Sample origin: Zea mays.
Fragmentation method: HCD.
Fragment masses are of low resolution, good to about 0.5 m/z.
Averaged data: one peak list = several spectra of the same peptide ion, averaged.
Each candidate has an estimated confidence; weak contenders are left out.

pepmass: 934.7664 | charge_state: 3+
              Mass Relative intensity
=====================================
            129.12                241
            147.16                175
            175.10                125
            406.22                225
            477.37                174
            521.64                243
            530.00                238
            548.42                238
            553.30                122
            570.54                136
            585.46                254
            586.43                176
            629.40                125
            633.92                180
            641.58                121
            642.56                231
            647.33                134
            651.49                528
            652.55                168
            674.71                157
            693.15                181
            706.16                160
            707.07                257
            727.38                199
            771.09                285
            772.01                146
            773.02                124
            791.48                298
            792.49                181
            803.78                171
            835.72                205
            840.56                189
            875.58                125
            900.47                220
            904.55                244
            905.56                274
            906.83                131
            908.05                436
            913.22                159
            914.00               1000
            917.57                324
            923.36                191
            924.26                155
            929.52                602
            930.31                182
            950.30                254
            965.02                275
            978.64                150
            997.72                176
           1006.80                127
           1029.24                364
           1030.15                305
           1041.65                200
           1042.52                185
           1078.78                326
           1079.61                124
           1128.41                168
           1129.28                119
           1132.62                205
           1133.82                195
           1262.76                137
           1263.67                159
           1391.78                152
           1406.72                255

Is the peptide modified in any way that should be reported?
Yes, record oxidation on M4.

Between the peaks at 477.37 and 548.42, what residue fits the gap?
The gap amounts to 71.05; the matching residue is alanine (A) at residue mass 71.04.

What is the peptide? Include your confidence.
RSAM[Oxidation]AEEIHQNQEEEEEVVAASTAK
Est. probability: 0.99

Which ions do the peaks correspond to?
a(1) or y(1)-H2O = 129.12, y(1) = 147.16, y(4) = 406.22, y(5) = 477.37, b(9)^2+ = 521.64, y(6) = 548.42, b(10)^2+ = 585.46, y(7)-H2O = 629.40, b(11)^2+ = 642.56, y(7) = 647.33, b(13)^2+ = 771.09, b(7) = 791.48, b(7) isotope = 792.49, b(14)^2+ = 835.72, y(9) = 875.58, b(8) = 904.55, y(17)^2+ = 950.30, y(18)-H2O^2+ = 997.72, y(18)^2+ = 1006.80, b(17)^2+ = 1029.24, b(9) = 1041.65, b(18)^2+ = 1078.78, b(19)^2+ = 1128.41, y(12) = 1262.76, y(13) = 1391.78

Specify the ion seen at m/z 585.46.
m/z 585.46 represents b(10)^2+, namely the first 10 residues (RSAMAEEIHQ), charge 2+.

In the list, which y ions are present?
y1, y4, y5, y6, y7, y9, y12, y13, y17 and y18.

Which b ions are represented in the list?
b7, b8, b9, b10, b11, b13, b14, b17, b18 and b19.